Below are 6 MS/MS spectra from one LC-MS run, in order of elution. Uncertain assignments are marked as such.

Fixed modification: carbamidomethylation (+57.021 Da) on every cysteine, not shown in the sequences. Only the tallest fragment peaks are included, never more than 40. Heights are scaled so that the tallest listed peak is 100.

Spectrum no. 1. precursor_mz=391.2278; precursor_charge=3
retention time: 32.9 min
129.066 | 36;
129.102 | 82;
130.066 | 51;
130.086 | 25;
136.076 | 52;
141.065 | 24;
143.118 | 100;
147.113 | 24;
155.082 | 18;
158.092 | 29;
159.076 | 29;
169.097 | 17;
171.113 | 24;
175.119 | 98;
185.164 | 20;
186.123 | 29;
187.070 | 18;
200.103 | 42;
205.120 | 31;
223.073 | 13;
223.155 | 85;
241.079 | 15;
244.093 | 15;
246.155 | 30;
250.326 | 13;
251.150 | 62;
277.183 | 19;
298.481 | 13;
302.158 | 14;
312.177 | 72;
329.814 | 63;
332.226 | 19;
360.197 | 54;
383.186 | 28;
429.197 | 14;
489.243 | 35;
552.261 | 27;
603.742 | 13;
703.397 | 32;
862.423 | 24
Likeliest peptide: unknown

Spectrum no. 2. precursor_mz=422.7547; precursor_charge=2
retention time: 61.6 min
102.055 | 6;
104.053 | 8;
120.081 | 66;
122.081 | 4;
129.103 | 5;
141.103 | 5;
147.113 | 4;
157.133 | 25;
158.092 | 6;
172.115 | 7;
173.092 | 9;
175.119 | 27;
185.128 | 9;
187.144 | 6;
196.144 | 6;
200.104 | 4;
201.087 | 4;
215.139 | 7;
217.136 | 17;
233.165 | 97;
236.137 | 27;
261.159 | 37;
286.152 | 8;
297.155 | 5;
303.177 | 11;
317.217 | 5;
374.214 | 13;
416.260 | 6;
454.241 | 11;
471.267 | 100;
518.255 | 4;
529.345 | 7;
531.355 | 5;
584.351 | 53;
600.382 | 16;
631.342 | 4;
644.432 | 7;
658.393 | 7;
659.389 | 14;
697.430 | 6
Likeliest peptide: FILPAGAR [0.95]
Modifications: none
Calculated mass: 843.4967 Da
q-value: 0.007
From protein: 3-phosphoshikimate 1-carboxyvinyltransferase (aroA, Q1LQH1)
Fragment annotation: 175.119 is y1, 303.177 is y3, 374.214 is y4, 471.267 is y5, 236.137 is y5 2+, 584.351 is y6, 697.430 is y7, 261.159 is b2, 158.092 is y1-NH3, 286.152 is y3-NH3, 454.241 is y5-NH3, 233.165 is a2, 200.104 is AGA internal, 297.155 is PAGA internal, 120.081 is imm. F

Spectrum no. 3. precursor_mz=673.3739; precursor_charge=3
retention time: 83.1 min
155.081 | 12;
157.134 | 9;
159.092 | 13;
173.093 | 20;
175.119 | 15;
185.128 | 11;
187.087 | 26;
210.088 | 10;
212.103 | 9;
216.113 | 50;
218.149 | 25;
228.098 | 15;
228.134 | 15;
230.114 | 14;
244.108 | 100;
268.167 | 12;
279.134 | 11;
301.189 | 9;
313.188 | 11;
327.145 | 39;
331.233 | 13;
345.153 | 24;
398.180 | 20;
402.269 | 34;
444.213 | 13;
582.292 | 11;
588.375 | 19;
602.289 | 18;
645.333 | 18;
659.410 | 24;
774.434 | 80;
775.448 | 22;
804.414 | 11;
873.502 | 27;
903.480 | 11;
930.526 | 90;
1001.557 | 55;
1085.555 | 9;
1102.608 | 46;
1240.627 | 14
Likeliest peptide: no confident match
Seems to contain ions of: GWTAGVDASVALAK, charge 2, m/z 673.36; its peaks: 218.149 is y2, 244.108 is b2, 331.233 is y3, 345.153 is b3, 402.269 is y4, 588.375 is y6, 659.410 is y7, 774.434 is y8, 873.502 is y9, 930.526 is y10, 1001.557 is y11, 1102.608 is y12

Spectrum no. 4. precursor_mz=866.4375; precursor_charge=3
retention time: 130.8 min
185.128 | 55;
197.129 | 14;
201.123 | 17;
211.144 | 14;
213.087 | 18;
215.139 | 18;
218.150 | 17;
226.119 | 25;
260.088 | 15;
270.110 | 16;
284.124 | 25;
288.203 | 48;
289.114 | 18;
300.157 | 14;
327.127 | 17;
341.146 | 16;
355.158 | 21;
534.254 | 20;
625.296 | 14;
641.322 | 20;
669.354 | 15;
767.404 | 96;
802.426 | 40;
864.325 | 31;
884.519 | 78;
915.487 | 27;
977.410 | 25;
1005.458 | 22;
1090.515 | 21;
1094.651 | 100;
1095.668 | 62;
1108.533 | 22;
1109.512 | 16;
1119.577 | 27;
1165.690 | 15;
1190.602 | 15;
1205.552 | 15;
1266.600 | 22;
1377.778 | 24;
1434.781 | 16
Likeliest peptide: APTLGEHTDSVLADAGFDAAAIADLR [0.60] / something unlisted [0.40]
Fragment annotation: 288.203 is y2, 915.487 is y9, 1119.577 is y11, 1190.602 is y12, 1108.533 is b11, 1090.515 is b11-H2O
Likely interfering peptide: ALIGPDAPIPASLEIVR, charge 2, m/z 866.50; its peaks: 185.128 is b2, 884.519 is y8, 1094.651 is y10, 1165.690 is y11, 1377.778 is y13

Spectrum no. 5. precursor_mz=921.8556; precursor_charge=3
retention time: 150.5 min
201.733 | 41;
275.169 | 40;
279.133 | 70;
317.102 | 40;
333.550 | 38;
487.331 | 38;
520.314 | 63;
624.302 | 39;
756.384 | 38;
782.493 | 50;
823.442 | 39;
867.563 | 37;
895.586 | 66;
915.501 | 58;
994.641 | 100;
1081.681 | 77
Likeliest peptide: RVVVTGLGLVSPVGNTVAEGWANLVAGK [0.90]
Modifications: none
Calculated mass: 2762.5443 Da
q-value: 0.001
From protein: 3-oxoacyl-[acyl-carrier-protein] synthase 2 (fabF, Q1LKM3)
Fragment annotation: 275.169 is y3, 487.331 is y5, 915.501 is y9, 782.493 is b8, 895.586 is b9, 994.641 is b10, 1081.681 is b11

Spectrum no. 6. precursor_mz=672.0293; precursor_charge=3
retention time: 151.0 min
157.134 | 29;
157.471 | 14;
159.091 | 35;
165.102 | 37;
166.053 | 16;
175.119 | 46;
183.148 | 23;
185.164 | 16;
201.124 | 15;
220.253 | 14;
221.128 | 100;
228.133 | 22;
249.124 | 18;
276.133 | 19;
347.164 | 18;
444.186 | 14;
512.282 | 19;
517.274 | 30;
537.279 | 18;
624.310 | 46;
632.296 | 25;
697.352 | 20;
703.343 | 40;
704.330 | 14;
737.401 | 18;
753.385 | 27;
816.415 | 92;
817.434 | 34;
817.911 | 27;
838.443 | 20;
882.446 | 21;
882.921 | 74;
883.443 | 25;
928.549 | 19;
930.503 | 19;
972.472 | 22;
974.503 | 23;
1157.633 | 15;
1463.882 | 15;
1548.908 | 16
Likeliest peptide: FQPGPLFANLILADEVNR [0.90]
Modifications: none
Calculated mass: 2013.0684 Da
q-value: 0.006
From protein: ATPase, AAA_3 family MoxR-like ATPase (moxR, Q1LEN5)
Fragment annotation: 175.119 is y1, 517.274 is y4, 632.296 is y5, 703.343 is y6, 816.415 is y7, 276.133 is b2, 512.282 is PGPLF internal

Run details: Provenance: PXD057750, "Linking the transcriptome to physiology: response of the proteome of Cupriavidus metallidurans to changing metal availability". The sample was sourced from Cupriavidus metallidurans CH34. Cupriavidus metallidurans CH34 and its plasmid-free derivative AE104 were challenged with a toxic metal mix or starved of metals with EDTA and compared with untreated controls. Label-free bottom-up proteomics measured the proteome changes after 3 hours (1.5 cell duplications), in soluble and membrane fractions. The sample: medium: Tris-buffered mineral salt medium with sodium gluconate. Peptides were generated by digestion with trypsin. Setup: Orbitrap Exploris 480, HCD.